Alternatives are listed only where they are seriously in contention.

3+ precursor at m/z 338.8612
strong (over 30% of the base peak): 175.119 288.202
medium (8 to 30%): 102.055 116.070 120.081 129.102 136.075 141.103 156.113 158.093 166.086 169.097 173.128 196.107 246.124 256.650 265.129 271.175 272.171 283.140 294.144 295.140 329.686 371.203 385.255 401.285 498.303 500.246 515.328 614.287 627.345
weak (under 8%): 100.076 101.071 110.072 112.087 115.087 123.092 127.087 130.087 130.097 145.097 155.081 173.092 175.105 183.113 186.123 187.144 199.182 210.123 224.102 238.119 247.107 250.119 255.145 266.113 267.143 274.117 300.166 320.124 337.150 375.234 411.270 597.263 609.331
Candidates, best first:
1. [Carbamidomethyl]-NKAENLLR (75%)
Precursor neutral mass: 1013.562 Da
Peak labels: 175.12 -> y1 | 288.20 -> y2 | 401.29 -> y3 | 515.33 -> y4 | 300.17 -> b2 | 371.20 -> b3 | 500.25 -> b4 | 614.29 -> b5 | 158.09 -> y1-17 | 271.18 -> y2-17 | 498.30 -> y4-17 | 627.35 -> y5-17 | 283.14 -> b2-17 | 597.26 -> b5-17 | 272.17 -> a2 | 102.06 -> E immonium | 112.09 -> R-17 immonium

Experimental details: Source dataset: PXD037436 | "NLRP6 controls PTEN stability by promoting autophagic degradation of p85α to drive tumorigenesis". Organism: Homo sapiens. Experimental condition: treatment: Flag-p85α plasmid transfection; extract: anti-Flag immunoprecipitation, SDS-PAGE in-gel digest. The sample was digested using trypsin. Which instrument and fragmentation? Q Exactive and HCD.